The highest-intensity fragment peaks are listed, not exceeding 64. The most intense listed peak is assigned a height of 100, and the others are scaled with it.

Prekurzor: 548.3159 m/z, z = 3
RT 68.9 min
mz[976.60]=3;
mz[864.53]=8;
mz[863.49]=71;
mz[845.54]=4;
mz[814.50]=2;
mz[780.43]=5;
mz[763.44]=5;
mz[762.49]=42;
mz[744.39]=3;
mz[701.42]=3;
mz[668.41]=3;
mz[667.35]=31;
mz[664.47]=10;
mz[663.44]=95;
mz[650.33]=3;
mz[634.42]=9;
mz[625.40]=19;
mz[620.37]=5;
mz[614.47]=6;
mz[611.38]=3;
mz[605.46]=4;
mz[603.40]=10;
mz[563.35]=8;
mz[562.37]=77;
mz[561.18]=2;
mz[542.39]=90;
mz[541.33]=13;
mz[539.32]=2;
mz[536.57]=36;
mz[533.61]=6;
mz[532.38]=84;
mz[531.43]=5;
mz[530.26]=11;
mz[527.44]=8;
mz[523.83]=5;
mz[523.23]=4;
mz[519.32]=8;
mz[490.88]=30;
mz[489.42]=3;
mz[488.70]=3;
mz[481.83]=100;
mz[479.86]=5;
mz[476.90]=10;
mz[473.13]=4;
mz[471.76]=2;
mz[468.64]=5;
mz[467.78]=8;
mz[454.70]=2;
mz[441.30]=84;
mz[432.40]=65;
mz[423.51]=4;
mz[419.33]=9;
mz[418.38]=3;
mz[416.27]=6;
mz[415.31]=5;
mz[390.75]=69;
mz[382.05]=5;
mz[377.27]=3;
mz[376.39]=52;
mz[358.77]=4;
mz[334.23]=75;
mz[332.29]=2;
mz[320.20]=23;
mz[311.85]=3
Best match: [+229.1629]-GENHLTVTWK[+229.1629]
P(correct): 99%
Chemical formula: C69[13C]8H121N17[15N]2O20
Calculated mass: 1641.9244 Da
Precursor error: +0.9 ppm
Explained intensity: 84%
Bond coverage: 8 of 9
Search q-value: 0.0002
Protein: Transcription elongation factor SPT6 (SUPT6H, Q7KZ85)
Taxon: Homo sapiens
Residues whose order the peaks leave open: G1-E2
Explained peaks:
481.83	b7-H2O^2
663.44	y3
542.39	precursor-H2O^3
532.38	b8-H2O^2
441.30	b6^2
562.37	y2
334.23	b4^2
863.49	y5
390.75	b5^2
432.40	y5^2
376.39	y1
762.49	y4
667.35	b4
490.88	b7^2
625.40	b9-H2O^2
541.33	b8^2
530.26	b3
664.47	y3 iso1
634.42	b9^2
864.53	y5 iso1
563.35	y2 iso1
416.27	b2
614.47	y8^2
531.43	b3 iso1
780.43	b5
845.54	y5-H2O
976.60	y6
377.27	y1 iso1
668.41	b4 iso1
650.33	b4-NH3

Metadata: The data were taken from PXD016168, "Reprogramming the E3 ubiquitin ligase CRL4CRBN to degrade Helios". The sample derives from Homo sapiens. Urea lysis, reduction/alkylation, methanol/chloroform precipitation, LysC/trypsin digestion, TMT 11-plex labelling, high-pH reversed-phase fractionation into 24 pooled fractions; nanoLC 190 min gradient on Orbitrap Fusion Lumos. The sample: run type: fraction series; strain: Jurkat; material: cells; health: T-cell acute lymphoblastic leukemia cell line; time: 4 hours; tmt channels: vehicle (DMSO) x3, ALV1 1 µM, ALV2 1 µM; fraction: 7. Protease for the digest: trypsin. MS2 spectra: CID, acquired on Orbitrap Fusion Lumos. The fragment scans are low resolution (about ±0.5 m/z).